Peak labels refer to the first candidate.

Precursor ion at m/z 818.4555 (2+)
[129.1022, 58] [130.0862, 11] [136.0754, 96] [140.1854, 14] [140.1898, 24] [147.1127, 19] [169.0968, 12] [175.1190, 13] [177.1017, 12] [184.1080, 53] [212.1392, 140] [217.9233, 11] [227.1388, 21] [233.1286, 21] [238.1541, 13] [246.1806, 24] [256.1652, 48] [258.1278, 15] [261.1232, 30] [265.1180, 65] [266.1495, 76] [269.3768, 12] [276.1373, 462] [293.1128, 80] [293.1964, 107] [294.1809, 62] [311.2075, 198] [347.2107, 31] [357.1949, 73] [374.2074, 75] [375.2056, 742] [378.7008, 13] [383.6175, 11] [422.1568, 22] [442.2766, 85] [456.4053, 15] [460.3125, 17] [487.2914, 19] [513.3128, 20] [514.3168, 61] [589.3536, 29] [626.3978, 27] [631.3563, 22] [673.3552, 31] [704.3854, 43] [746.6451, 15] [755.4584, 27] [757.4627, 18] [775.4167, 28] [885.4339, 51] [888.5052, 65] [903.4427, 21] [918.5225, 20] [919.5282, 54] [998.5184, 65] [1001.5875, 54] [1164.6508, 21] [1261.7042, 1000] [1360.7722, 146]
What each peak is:
m/z 147.11: y1+ +K
m/z 246.18: y2+ +V
m/z 460.31: y4+ +TI
m/z 589.35: y5+ +E
m/z 704.39: y6+ +D
m/z 775.42: y7+ +A
m/z 888.51: y8+ +L
m/z 1001.59: y9+ +L
m/z 1164.65: y10+ +Y
m/z 1261.70: y11+ +P
m/z 631.36: y11++
m/z 1360.77: y12+ +V
m/z 276.14: b2+ +M[+15.9949]K
m/z 375.21: b3+ +V
m/z 129.10: y1-H2O+
m/z 130.09: y1-NH3+
m/z 212.14: b2-CH4SO+
m/z 258.13: b2-H2O+
m/z 311.21: b3-CH4SO+
m/z 357.19: b3-H2O+
m/z 347.21: a3+
m/z 233.13: int. PY-CO
m/z 261.12: int. PY
m/z 374.21: int. PYL
m/z 487.29: int. PYLL
m/z 673.36: int. PYLLAD
m/z 136.08: imm(Y)
ID: M[+15.9949]KVPYLLADETIVK
Confidence in the match: 99%
Could also be: -
Modified residues: oxidation on M1
Formula: C75H126N16O22S
Cleavages seen: 11 of 13
Species: Candidatus Thiodictyon
Measured neutral mass: 1634.896 Da
Stretches of unproven order: M1-K2, T11-I12

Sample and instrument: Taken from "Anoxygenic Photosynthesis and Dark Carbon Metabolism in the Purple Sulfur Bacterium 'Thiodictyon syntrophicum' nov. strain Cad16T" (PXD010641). The biological material was derived from Candidatus Thiodictyon syntrophicum str. Cad16. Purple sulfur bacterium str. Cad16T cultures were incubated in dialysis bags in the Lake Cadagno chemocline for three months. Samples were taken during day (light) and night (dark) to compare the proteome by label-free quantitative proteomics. Conditions of this sample: strain: Cad16T; genome: GCA_002813775.1; material: cells from in situ dialysis bag culture; medium: autotrophic Pfennig's medium II; setting: Lake Cadagno chemocline, in situ. Peptides were generated by digestion with trypsin. Run on Q Exactive, fragmented with HCD.